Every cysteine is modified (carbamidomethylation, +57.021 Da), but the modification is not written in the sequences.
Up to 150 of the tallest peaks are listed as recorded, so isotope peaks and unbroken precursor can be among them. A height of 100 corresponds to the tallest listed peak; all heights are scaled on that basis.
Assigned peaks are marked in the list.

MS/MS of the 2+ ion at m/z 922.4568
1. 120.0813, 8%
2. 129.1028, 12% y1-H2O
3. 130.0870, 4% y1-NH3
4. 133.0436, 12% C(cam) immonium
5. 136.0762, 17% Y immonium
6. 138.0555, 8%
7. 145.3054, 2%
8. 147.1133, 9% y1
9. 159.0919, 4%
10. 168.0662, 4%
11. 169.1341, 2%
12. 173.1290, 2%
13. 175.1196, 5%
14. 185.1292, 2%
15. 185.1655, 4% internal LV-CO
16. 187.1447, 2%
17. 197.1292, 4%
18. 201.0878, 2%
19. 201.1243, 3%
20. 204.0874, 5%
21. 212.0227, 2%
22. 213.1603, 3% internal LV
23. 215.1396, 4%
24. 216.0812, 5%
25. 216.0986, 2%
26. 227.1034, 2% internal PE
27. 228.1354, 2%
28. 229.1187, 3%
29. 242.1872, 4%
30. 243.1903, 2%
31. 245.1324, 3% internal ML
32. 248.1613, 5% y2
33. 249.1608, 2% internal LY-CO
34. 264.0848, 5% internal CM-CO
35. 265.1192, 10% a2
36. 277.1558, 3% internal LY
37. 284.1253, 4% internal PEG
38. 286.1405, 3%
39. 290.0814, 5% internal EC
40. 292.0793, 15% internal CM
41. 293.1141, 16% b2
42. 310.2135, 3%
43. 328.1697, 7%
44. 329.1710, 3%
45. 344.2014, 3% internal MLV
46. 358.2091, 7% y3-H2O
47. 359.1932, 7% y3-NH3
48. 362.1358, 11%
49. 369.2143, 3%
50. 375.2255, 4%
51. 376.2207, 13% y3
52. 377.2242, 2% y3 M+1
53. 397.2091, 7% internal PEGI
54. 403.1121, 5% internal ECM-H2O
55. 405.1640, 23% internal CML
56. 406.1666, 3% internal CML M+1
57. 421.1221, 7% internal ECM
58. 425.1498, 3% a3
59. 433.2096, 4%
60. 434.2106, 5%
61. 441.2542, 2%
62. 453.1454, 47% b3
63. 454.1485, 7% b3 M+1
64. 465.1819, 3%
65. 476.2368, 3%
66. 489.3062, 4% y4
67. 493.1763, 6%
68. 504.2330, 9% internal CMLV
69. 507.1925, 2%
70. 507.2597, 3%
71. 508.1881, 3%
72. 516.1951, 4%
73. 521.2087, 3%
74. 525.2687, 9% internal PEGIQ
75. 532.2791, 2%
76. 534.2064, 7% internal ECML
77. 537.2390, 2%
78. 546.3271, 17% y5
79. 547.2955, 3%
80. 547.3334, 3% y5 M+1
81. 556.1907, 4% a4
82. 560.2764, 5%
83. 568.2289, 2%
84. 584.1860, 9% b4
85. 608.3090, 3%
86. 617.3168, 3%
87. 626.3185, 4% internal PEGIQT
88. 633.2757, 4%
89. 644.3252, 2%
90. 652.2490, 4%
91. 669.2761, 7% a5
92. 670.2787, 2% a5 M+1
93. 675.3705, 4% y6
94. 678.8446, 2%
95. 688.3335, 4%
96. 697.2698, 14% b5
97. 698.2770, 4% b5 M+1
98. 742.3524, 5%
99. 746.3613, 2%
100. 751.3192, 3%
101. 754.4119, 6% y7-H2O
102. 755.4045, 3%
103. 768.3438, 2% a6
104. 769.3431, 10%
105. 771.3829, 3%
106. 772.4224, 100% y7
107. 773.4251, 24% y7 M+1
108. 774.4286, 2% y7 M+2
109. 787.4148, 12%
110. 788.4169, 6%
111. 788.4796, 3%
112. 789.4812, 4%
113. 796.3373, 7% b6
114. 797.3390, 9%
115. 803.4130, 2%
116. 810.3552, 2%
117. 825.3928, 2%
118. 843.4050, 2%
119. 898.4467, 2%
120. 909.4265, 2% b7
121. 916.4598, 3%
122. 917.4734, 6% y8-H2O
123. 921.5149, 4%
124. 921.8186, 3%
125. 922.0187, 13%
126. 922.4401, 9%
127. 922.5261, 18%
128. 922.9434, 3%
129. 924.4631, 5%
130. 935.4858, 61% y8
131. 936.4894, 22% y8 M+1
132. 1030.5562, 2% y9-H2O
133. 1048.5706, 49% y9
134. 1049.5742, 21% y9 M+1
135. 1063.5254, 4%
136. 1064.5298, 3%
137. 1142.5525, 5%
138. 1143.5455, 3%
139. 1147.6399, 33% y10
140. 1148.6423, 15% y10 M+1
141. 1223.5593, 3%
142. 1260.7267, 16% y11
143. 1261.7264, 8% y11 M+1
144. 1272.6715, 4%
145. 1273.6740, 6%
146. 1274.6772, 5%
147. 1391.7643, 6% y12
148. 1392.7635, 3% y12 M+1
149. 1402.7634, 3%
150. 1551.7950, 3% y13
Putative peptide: YECMLVLYPEGIQTK (prob. 99%)
Elemental formula: C83H130N18O25S2
Theoretical neutral mass: 1842.8896 Da
Bond coverage: 13 of 14
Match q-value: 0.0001
Protein match: T-cell surface protein tactile (CD96, P40200)
Residues: 116-130
Organism: Homo sapiens

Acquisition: Material from Homo sapiens was analysed. Recorded for this sample: strain: A375 melanoma cell line; material: cells; extract: streptavidin enrichment of biotinylated proteins. The proteins were cleaved with trypsin. Spectra were acquired by HCD fragmentation; the instrument was Q Exactive.